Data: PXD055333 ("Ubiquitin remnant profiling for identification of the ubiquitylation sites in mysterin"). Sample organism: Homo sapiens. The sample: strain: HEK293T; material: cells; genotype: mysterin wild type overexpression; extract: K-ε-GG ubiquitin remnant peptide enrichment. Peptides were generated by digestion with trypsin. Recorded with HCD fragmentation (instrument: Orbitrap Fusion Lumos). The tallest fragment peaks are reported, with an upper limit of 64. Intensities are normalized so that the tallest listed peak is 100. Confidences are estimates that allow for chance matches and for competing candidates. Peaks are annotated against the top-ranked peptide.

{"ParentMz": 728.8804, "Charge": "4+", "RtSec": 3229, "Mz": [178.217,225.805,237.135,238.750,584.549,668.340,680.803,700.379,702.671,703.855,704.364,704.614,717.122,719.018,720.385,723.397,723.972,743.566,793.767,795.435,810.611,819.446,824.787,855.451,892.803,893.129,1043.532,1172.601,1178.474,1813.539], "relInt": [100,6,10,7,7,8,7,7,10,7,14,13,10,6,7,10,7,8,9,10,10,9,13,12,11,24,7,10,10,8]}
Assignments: y6 at 795.44; y8 at 1043.53; y9 at 1172.60; y11++ at 700.38; y22+++ at 892.80; b2 at 237.14
Likeliest peptide: VHLDKAQQNNVEHKVETFSGVYK[+114.0429]K (prob. 0.55)
Neutral mass: 2911.492 Da